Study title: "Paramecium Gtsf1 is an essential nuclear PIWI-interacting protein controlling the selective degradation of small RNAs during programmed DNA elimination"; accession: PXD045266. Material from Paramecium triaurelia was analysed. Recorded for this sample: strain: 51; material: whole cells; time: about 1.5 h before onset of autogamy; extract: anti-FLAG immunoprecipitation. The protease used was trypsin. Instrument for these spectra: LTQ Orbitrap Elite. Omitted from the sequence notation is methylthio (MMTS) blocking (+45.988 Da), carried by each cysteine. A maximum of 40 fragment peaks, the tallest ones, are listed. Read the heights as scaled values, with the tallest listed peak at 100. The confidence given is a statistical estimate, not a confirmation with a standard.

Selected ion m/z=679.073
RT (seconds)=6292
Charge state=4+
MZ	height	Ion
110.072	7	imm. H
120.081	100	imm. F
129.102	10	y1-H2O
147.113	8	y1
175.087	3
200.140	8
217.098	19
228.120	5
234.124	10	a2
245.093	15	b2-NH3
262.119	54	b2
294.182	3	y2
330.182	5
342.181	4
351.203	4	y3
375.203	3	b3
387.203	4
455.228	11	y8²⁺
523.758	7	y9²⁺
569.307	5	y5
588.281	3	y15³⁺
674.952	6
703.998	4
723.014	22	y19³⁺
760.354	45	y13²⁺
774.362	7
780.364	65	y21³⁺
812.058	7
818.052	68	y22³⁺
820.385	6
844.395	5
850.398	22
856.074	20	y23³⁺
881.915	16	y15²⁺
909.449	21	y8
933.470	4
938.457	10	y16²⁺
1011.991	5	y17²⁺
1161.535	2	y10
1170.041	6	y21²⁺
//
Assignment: FNLGDGSFLKDPNFDHPQDAFGFK
Posterior probability: 99%
PTMs: none | Elemental formula: C126H173N31O37 | Theoretical neutral mass: 2712.2609 Da | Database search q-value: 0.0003 | Precursor neutral mass: 2712.263 Da | Residues whose order the peaks leave open: G4-D5, G6-S7, K10-D11, P12-F14, P17-D19, A20-F21